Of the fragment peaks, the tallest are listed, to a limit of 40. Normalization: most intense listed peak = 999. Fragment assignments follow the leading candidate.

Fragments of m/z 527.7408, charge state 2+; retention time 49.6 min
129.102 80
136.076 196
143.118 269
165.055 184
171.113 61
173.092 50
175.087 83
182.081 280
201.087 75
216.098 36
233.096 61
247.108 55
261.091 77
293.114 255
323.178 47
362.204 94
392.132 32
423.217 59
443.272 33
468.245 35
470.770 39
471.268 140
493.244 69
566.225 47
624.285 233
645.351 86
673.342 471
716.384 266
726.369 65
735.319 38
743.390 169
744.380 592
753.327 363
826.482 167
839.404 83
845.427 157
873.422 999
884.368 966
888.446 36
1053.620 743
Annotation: y7 at 884.368, y6 at 753.327, a2 at 143.118, y5 at 624.285, y3 at 362.204, y1-H2O at 129.102, y4 at 493.244, b2 at 171.113, y6-H2O at 735.319, int MEM at 392.132
Suggested sequence: AVMEMMSQK (0.99)
Mods: none
Molecular formula: C42H75N11O14S3
Calculated monoisotopic mass: 1053.4657 Da
Error: +1.3 ppm
Share of listed intensity explained: 28%
Bonds covered: 5 of 8
From protein: Prefoldin subunit 5 (PFDN5, Q99471)
Stretches of unproven order: A1-V2, S7-K9

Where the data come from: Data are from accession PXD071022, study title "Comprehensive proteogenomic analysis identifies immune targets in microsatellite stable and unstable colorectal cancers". Taxon: Homo sapiens. The sample: material: primary tumor tissue (colon); clinical group: colorectal adenocarcinoma; extract: HLA class I peptides (W6/32 immunoprecipitation). There was no protease digestion in this experiment. Which instrument? Orbitrap Ascend.